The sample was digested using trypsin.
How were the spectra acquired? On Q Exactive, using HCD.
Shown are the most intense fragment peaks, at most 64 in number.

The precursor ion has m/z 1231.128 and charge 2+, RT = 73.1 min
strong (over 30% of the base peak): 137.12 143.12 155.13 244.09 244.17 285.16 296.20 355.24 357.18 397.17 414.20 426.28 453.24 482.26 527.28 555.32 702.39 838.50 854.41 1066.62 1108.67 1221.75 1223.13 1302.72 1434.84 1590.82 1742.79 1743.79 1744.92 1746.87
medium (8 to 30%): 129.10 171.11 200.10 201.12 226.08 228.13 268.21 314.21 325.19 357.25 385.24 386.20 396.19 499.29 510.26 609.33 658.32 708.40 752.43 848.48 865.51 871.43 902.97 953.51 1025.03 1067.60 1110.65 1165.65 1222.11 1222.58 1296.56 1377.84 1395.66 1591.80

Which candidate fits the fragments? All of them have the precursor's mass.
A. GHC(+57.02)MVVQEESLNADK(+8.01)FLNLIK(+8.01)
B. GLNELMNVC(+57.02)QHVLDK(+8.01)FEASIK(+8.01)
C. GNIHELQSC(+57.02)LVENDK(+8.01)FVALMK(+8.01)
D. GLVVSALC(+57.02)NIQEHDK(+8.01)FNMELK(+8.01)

Result: B, GLNELMNVC(+57.02)QHVLDK(+8.01)FEASIK(+8.01). b and y ion matches: 2 for A, 18 for B, 2 for C and 3 for D.

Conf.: 99%
Ion assignments: 244.09 (internal-NE), 414.20 (b4), 426.28 (y4), 285.16 (b3), 838.50 (y7), 355.24 (y3), 357.18 (internal-LNE), 555.32 (y5), 143.12 (a2), 155.13 (y1), 1590.82 (y13), 702.39 (y6), 1066.62 (y9), 397.17 (b4-NH3), 1302.72 (y11), 137.12 (y1-H2O), 854.41 (b8-NH3), 527.28 (b5), 171.11 (b2), 953.51 (y8), 386.20 (a4), 226.08 (internal-NE-H2O), 201.12 (internal-SI), 268.21 (y2), 871.43 (b8), 510.26 (b5-NH3), 658.32 (b6), 1395.66 (b12), 1222.11 (parent-H2O++), 499.29 (a5), 396.19 (b4-H2O), 228.13 (internal-LN)